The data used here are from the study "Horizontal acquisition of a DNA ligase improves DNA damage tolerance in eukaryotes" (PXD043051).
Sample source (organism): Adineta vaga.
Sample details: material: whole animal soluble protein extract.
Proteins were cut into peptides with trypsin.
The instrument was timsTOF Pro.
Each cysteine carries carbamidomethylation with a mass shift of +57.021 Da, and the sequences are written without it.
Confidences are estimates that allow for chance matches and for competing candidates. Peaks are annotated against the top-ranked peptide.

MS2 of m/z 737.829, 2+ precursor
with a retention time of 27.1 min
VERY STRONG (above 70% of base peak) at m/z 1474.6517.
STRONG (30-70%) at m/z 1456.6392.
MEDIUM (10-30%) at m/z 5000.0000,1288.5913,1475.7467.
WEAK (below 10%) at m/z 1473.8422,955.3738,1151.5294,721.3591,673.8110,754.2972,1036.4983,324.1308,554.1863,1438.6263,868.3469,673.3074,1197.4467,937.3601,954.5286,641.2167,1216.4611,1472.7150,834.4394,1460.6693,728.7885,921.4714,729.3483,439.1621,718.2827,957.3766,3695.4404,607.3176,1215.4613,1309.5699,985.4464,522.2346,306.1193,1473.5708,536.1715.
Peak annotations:
607.32,y5
721.36,y6 +N
834.44,y7 +I
921.47,y8 +S
1036.50,y9 +D
1151.53,y10 +D
1288.59,y11 +H
673.31,y12^2+ +G
324.13,b3 +EGH
439.16,b4 +D
554.19,b5 +D
641.22,b6 +S
754.30,b7 +I
868.35,b8 +N
955.37,b9 +S
1215.46,b11 +ME
306.12,b3-H2O
536.17,b5-H2O
937.36,b9-H2O
1197.45,b11-H2O
1474.65,p
673.81,y12^2+ M+1
Ranked matches:
1) EGHDDSINSMEIK | near certain
PTMs: none
Calculated mass: 1473.6406 Da
Share of listed intensity explained: 63%
Backbone bonds with an ion: 10 of 12
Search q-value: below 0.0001
Measured neutral mass: 1473.643 Da
Stretches of unproven order: M10-E11, I12-K13